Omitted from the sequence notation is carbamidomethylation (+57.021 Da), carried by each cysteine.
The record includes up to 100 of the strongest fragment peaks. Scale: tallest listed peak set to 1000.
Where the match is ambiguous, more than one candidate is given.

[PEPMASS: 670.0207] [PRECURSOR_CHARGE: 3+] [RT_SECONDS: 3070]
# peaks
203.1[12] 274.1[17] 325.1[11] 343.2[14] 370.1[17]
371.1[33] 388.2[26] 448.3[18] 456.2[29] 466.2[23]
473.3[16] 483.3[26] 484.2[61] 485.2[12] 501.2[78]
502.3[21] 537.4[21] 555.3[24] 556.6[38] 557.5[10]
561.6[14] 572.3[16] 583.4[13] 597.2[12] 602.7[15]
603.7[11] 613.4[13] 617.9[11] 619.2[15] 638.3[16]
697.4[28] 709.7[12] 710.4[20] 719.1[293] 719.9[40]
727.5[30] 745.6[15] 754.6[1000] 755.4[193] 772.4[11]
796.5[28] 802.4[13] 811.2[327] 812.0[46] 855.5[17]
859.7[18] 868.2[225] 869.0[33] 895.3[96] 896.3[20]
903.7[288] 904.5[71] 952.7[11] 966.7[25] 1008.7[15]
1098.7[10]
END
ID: SDANLAEADIIVVNGHEIK
Probability correct: 0.99
Chemical formula: C86H142N24O31; Calculated mass: 2007.0273 Da; Precursor mass error: +6.5 ppm; Bonds covered: 7 of 18; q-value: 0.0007; Measured neutral mass: 2007.040 Da; Residues whose order the peaks leave open: S1-D2, E7-V12, N14-K19
Assigned peaks: 371.1 [b4-17], 388.2 [b4], 483.3 [b5-18], 484.2 [b5-17], 485.2 [b5-17 iso1], 501.2 [b5], 502.3 [b5 iso1], 555.3 [b6-17], 697.4 [y6], 719.1 [y13(2+)], 754.6 [y14(2+)], 796.5 [y7], 811.2 [y15(2+)], 868.2 [y16(2+)], 895.3 [y17-17(2+) or y8], 903.7 [y17(2+)]

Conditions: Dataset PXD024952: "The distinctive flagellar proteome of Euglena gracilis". Sample origin: Euglena gracilis. Flagella released by ethanol treatment and collected by differential centrifugation; pellicle isolated by sonication and sucrose gradient; whole cell lysate by sonication. Short in-gel SDS-PAGE with tryptic digest; nano LC-MS/MS on Orbitrap Velos Pro. Experimental condition: strain: Z1; medium: Hutner's medium; material: flagellar fraction. Proteolysis: trypsin. Peptides were fragmented with CID and the spectra were recorded on LTQ Orbitrap Velos. Low-resolution MS/MS; allow 0.5 m/z on fragment masses.